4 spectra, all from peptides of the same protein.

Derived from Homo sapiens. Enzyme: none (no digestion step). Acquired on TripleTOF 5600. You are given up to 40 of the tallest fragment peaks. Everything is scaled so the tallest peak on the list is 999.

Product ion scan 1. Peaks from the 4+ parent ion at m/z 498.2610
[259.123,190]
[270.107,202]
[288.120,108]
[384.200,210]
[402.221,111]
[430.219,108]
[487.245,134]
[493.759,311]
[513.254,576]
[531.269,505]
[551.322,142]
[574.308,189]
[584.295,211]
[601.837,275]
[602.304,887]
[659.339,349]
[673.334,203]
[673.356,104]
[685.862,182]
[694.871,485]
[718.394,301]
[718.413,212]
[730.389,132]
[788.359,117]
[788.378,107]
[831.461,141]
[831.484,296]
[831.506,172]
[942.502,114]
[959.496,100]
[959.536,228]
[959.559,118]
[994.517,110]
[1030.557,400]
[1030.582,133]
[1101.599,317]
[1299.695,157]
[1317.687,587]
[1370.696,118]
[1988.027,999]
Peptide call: RSWTAADTAAQITQRKW - 99%
Fragment annotation:
270.11 internal ADT-H2O
288.12 internal ADT
402.22 a_3+
430.22 b_3+
493.76 prec-H2O++++
513.25 b_4-H2O+
531.27 b_4+
551.32 y_9++
574.31 a_5+
584.30 b_5-H2O+
601.84 y_10++
602.30 b_5+
659.34 y_11++
673.33 b_6+
685.86 y_12-H2O++
694.87 y_12++
718.39 y_5+
730.39 y_13++
788.38 b_7+
831.48 y_6+
942.50 y_7-NH3+
959.54 y_7+
1030.58 y_8+
1101.60 y_9+
1299.70 y_11-H2O+
1317.69 y_11+
1370.70 y_12-H2O+

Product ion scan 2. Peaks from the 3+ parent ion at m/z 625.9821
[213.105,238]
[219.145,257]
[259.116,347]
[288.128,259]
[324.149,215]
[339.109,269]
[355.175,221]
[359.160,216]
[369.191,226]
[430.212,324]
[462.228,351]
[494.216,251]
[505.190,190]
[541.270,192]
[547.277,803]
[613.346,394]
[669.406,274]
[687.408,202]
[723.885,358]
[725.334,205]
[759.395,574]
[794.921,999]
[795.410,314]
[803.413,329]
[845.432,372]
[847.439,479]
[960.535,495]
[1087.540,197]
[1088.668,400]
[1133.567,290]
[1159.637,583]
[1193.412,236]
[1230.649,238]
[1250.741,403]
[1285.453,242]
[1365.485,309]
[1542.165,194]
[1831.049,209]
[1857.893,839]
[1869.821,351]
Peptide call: WTAADTAAQITQRKWE - 99%
Fragment annotation:
359.16 internal TAAD
430.21 b_4+
462.23 y_3+
723.89 y_12++
759.40 y_13++
794.92 y_14++
845.43 y_15++
847.44 y_6+
960.54 y_7+
1159.64 y_9+
1230.65 y_10+

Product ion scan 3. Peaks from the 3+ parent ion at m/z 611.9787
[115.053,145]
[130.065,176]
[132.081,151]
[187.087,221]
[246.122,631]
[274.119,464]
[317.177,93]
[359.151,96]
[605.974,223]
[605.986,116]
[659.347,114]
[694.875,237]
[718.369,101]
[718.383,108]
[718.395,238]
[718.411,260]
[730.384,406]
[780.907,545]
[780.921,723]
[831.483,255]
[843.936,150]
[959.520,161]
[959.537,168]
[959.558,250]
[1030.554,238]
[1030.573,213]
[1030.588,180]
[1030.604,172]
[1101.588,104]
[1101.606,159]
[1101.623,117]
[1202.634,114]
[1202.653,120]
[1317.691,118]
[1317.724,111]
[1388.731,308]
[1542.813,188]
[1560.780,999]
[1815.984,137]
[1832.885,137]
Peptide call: SWTAADTAAQITQRKW - 99%
Fragment annotation:
187.09 y_1-H2O+
246.12 a_2+
274.12 b_2+
605.97 prec-H2O+++
659.35 y_11++
694.88 y_12++
718.40 y_5+
730.38 y_13++
780.91 y_14++
831.48 y_6+
959.54 y_7+
1030.57 y_8+
1101.62 y_9+
1202.65 y_10+
1317.69 y_11+
1388.73 y_12+
1542.81 y_14-H2O+

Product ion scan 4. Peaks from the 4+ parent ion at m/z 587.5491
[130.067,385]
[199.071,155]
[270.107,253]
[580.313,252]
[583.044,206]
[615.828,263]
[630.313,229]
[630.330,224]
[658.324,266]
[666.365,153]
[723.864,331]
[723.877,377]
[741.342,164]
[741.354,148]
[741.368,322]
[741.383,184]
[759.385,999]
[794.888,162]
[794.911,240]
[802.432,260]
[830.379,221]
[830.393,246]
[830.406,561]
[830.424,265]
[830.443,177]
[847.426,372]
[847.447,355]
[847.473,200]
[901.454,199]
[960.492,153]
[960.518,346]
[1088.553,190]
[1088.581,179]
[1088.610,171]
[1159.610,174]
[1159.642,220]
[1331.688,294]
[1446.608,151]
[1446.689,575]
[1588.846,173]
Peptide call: DLRSWTAADTAAQITQRKWE - 99%
Fragment annotation:
580.31 y_9++
583.04 prec-H2O++++
615.83 y_10++
630.31 b_12++
630.33 a_5+
658.32 b_5+
666.37 y_11++
723.86 y_12++
741.37 b_6-H2O+
759.39 b_6+
794.91 y_14++
830.42 b_7+
847.45 y_6+
901.45 b_8+
960.52 y_7+
1088.58 y_8+
1159.61 y_9+
1331.69 y_11+

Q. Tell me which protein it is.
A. HLA class I histocompatibility antigen, B alpha chain (HLA-B, P01889).

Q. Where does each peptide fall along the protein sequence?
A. DLRSWTAADTAAQITQRKWE (153-172), RSWTAADTAAQITQRKW (155-171), SWTAADTAAQITQRKW (156-171), WTAADTAAQITQRKWE (157-172).

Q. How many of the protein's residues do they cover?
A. Coverage: 20 of 362 residues, 6%.